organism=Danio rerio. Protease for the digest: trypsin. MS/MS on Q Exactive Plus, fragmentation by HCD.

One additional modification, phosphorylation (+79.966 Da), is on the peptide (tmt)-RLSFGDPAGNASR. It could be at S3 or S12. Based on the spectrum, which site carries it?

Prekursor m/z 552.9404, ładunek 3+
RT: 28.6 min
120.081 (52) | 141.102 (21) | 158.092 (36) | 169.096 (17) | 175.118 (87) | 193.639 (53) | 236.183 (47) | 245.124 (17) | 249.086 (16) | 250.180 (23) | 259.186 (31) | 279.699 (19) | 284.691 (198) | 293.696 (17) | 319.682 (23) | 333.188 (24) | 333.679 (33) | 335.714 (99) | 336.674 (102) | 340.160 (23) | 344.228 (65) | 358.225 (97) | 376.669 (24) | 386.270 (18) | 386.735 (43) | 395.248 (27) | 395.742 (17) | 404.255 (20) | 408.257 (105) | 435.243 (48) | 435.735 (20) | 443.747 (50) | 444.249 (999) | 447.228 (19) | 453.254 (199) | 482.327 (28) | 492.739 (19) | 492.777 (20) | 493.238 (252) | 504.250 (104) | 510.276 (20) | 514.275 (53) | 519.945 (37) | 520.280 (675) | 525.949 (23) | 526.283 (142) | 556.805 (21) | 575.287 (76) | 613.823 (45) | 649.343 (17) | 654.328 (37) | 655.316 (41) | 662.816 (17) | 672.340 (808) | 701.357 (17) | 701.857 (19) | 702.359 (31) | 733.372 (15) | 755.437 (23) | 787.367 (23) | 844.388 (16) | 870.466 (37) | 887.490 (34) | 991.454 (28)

With the modification on S3 there is a fit to b6++ at 493.238, y5+ at 504.250 and y7+ at 672.340; with it on S12 there is not. The site is S3, that is, (tmt)-RLS(ph)FGDPAGNASR.

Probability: 99%
Peaks accounted for:
y1+: 175.12
y3+: 333.19
y4+: 447.23
y5+: 504.25
y6+: 575.29
y7+: 672.34
y7++: 336.67
y8+: 787.37
y9+: 844.39
y10+: 991.45
b1+: 386.27
b1++: 193.64
b2++: 250.18
b3++: 333.68
b6++: 493.24
b10++: 662.82
y1-NH3+: 158.09
y2-NH3+: 245.12
y7-H2O+: 654.33
y7-NH3+: 655.32
b2-NH3+: 482.33
b3-H3PO4++: 284.69
b4-H3PO4++: 358.23
b5-H3PO4++: 386.74
b6-H3PO4+: 887.49
b6-H3PO4++: 444.25
b7-H3PO4++: 492.78
b9-H3PO4++: 556.81
b10-H3PO4++: 613.82
b11-H3PO4++: 649.34
precursor-H3PO4+++: 520.28
int(PA-CO): 141.10
int(PA): 169.10
int(PAGN): 340.16
imm. F: 120.08